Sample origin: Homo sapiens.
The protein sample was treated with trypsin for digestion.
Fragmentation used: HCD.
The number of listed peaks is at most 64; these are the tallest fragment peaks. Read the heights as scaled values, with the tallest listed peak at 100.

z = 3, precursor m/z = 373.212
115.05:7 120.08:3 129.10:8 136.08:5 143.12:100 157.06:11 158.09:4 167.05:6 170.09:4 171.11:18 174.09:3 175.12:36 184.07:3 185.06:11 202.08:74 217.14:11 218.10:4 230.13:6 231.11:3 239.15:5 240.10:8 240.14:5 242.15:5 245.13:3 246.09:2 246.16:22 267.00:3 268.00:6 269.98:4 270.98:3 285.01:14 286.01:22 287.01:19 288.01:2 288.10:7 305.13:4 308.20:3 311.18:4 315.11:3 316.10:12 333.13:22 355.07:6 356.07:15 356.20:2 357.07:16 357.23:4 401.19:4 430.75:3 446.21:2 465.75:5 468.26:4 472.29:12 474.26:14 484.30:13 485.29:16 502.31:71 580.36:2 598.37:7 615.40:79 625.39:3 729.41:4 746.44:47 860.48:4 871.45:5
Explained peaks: 143.12 a2, 158.09 y1-NH3, 171.11 b2, 174.09 internal-SN-CO, 175.12 y1, 184.07 internal-SN-H2O, 202.08 internal-SN, 217.14 internal-ML-CO, 218.10 internal-NM-CO, 240.14 b3-H2O, 242.15 internal-LQ, 245.13 internal-ML, 246.09 internal-NM, 246.16 y2, 308.20 y5 2+, 315.11 internal-SNM-H2O, 333.13 internal-SNM, 357.23 y3-NH3, 430.75 y7 2+, 446.21 internal-SNML, 465.75 y8-NH3 2+, 474.26 y8 2+, 484.30 y4-H2O, 485.29 y4-NH3, 502.31 y4, 598.37 y5-NH3, 615.40 y5, 729.41 y6-NH3, 746.44 y6, 860.48 y7
Candidate sequences:
1. AVSNMLQKAR: 99%
PTMs: none; Calculated mass: 1116.6074 Da; Backbone bonds with an ion: 7 of 9; Source protein: Interleukin-12 subunit alpha (IL12A, P29459); Species: Homo sapiens; Precursor neutral mass: 1116.614 Da; Order not fixed by the main ion series: A1-V2, Q7-K8